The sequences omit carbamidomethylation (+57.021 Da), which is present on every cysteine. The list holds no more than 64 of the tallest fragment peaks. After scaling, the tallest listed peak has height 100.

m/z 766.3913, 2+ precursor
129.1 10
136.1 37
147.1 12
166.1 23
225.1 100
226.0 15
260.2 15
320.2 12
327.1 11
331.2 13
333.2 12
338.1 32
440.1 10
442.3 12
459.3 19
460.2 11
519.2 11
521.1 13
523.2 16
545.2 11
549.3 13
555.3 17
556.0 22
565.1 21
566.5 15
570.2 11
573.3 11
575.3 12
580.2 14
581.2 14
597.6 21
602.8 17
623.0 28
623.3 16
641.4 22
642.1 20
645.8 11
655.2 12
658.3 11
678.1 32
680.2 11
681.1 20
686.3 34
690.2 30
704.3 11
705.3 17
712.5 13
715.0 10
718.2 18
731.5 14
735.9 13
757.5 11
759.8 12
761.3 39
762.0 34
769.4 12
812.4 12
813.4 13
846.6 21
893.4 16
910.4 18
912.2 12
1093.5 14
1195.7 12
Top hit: SHLTNDELYQAIK
Probability correct: 99%
Elemental formula: C67H106N18O23
Share of listed intensity explained: 28%
Backbone bonds with an ion: 8 of 12
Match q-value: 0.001
Protein match: Methyltransferase type 12 (Tery_1776, Q114N9)
Protein positions: 141-153
Taxon: Trichodesmium erythraeum
Cleavage: one end was not made by the enzyme
Order taken from the database: S1-H2, N5-L8
Peak labels: 129.1 [y1-H2O] | 136.1 [imm. Y] | 147.1 [y1] | 225.1 [b2] | 260.2 [y2] | 320.2 [b3-H2O] | 331.2 [y3] | 338.1 [b3] | 442.3 [y4-NH3] | 459.3 [y4] | 757.5 [prec-H2O^2+] | 893.4 [b8-NH3] | 910.4 [b8] | 1093.5 [y9]

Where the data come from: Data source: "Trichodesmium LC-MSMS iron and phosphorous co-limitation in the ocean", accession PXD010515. The sample comes from Trichodesmium erythraeum IMS101. Experimental condition: strain: IMS101. The protease here was trypsin. Instrument = Orbitrap Fusion. Fragments were measured at unit resolution, so match them within 0.5 m/z.